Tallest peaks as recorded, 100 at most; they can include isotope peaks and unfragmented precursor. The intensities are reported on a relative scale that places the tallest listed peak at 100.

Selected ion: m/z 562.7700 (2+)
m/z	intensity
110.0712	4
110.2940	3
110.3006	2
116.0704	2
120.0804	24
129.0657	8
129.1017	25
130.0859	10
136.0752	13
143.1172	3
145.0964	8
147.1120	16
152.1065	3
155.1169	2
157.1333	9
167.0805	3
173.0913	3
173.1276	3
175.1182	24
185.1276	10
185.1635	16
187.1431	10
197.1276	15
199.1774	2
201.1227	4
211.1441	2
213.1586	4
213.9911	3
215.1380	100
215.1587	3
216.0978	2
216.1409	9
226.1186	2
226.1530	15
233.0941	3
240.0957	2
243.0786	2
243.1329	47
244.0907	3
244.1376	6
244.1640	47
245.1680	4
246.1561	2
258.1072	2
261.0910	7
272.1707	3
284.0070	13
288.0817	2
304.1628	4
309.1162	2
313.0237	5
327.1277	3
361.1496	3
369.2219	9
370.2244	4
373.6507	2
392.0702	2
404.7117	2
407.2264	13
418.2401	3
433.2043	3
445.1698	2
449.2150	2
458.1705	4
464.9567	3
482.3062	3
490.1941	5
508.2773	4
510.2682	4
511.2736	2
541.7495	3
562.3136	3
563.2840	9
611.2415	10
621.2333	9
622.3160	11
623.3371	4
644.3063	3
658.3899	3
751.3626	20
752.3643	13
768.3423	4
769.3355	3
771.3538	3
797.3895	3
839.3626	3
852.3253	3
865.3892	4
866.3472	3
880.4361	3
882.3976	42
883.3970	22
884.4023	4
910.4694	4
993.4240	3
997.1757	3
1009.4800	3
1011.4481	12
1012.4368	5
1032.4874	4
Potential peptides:
#1 LEMENTYPK [strong, 90%]
Modified residues: none
Calculated mass: 1123.5220 Da
Share of listed intensity explained: 56%
Marked peaks: y1 at 147.1120, y2 at 244.1640, y3 at 407.2264, y4 at 508.2773, y5 at 622.3160, y6 at 751.3626, y7 at 882.3976, y8 at 1011.4481, b2 at 243.1329, y1-H2O at 129.1017, y1-NH3 at 130.0859, y2-H2O at 226.1530, y8-H2O at 993.4240, a2 at 215.1380, int(NT) at 216.0978, int(EM-CO) at 233.0941, int(EM-H2O) at 243.0786, int(EN) at 244.0907, int(EM) at 261.0910, imm(Y) at 136.0752, a2 iso1 at 216.1409, b2 iso1 at 244.1376, y2 iso1 at 245.1680, y6 iso1 at 752.3643, y7 iso1 at 883.3970, y7 iso2 at 884.4023

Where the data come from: Source organism: Homo sapiens. The peptides come from proteins digested with trypsin. MS2 fragmentation method: HCD.